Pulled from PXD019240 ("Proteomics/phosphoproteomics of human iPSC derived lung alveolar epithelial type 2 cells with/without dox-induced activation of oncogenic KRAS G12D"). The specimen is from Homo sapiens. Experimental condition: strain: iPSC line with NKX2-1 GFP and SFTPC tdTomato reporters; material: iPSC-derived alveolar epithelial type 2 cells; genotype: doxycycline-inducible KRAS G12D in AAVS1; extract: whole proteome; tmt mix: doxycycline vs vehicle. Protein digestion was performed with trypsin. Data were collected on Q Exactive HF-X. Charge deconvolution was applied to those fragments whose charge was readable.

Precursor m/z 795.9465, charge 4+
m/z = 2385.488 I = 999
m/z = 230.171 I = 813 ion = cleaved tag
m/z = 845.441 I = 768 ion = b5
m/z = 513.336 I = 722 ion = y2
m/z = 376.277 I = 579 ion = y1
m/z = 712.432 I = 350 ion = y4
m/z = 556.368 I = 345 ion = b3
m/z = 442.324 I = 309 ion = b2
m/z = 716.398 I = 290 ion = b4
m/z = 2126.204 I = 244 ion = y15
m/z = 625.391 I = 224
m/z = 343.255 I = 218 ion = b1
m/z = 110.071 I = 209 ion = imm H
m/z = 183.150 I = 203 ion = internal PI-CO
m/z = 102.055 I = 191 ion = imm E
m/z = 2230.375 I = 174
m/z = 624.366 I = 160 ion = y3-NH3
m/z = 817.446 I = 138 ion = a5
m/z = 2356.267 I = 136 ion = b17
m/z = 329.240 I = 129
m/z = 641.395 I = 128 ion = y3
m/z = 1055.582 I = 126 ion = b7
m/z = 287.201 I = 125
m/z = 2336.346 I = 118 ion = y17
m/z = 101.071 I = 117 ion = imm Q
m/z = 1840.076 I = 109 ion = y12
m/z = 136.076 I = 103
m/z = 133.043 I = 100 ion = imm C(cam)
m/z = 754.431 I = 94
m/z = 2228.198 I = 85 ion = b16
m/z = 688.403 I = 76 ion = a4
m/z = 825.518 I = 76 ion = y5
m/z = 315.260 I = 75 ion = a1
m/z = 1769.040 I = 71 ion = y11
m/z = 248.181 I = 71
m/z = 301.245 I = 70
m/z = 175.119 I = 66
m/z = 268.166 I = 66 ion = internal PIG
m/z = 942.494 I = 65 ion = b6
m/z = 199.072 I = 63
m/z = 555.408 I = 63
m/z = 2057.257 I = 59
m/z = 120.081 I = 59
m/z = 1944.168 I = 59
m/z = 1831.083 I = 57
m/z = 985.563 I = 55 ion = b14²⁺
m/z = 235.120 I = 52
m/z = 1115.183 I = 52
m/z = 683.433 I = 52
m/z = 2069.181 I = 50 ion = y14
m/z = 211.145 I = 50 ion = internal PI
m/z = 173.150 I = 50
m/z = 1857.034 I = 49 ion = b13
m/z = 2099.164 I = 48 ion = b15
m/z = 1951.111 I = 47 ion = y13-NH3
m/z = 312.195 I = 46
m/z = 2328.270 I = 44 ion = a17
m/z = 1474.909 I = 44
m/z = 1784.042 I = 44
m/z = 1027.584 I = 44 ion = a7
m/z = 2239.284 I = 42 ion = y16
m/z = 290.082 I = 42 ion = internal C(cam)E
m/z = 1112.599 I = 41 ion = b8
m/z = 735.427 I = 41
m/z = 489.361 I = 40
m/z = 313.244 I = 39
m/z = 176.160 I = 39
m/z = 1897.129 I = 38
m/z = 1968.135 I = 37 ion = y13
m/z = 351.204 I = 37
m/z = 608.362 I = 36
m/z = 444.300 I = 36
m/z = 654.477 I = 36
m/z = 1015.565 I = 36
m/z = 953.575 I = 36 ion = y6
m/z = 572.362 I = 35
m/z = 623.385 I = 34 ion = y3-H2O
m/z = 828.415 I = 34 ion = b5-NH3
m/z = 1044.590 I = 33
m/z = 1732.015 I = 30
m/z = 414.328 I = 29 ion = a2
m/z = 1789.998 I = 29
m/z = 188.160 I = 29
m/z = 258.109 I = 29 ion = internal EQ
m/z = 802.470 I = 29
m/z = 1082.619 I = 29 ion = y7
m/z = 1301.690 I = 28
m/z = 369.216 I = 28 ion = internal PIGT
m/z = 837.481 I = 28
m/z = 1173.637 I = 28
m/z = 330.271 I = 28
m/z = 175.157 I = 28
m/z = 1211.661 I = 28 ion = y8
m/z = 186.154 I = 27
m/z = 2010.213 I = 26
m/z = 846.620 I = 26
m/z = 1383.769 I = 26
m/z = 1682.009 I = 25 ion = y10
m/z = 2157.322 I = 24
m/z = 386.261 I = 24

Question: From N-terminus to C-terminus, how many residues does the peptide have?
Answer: Residues: 22.

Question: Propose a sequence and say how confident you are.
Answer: (tmt)-LVNC(cam)EPIGTQASK(tmt)LEEQIAQHK(tmt) (confidence 99%)

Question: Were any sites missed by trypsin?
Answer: Cleavage was missed after K13, for a total of 1.

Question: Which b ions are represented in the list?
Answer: b1, b2, b3, b4, b5, b6, b7, b8, b13, b14, b15, b16 and b17.